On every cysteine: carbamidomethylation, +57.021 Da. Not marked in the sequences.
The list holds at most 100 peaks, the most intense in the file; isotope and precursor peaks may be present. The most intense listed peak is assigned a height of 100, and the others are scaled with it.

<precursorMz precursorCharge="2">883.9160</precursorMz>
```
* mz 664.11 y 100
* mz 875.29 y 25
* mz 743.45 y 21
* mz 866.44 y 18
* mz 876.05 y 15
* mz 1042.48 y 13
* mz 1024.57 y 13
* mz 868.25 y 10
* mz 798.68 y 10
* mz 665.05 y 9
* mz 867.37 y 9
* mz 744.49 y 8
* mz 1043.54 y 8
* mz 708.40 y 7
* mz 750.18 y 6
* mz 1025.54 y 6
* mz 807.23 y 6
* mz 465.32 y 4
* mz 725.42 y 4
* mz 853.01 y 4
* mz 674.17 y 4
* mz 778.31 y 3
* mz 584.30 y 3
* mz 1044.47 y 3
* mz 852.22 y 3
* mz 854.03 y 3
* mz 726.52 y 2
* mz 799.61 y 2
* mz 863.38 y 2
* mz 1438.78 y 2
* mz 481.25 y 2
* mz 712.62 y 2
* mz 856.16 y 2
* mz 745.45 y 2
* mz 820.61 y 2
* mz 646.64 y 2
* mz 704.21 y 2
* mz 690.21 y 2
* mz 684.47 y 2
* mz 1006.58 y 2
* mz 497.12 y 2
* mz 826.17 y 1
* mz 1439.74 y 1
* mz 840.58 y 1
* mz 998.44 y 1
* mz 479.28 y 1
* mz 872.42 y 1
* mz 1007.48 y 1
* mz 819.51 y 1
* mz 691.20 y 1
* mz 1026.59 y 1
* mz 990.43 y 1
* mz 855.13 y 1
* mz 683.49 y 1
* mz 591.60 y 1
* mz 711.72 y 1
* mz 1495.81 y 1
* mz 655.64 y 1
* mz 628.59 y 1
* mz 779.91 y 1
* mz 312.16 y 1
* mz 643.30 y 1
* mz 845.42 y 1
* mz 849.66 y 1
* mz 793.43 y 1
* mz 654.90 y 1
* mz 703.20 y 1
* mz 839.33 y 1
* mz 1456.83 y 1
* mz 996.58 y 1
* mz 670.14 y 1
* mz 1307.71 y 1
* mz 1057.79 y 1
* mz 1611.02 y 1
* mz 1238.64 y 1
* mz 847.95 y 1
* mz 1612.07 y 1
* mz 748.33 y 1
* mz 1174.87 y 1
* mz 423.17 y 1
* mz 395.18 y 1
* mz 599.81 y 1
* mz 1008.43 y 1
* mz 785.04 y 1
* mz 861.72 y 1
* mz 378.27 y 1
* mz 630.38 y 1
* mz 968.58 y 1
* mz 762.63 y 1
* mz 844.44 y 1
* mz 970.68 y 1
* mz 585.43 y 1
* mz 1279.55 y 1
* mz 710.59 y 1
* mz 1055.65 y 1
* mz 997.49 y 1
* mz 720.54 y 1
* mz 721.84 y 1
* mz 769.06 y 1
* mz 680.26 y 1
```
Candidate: GPNGDAGRP[Oxidation]GEPGLM[Oxidation]GPR
Match confidence: 0.80
Alternatives: GPNGDAGRP[Oxidation]GEP[Oxidation]GLMGPR (0.15)
The site of the modification is ambiguous.
Organism: Homo sapiens
Observed mass: 1765.817 Da
Fragment annotation for the leading candidate: y9++ 465.32, y13++ 664.11, b8-NH3 708.40, y7 743.45, y7 M+1 744.49, y15++ 750.18, y16++ 807.23, precursor-H2O++ 875.29, b11 1024.57, y10 1042.48, y10 M+1 1043.54, b15 1438.78, b15 M+1 1439.74

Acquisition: Sampled organism(s): Homo sapiens. Sample details: strain: BT474; material: isolated integrin-associated adhesion complexes. Instrument = LTQ FT. The fragment scans are low resolution (about ±0.5 m/z).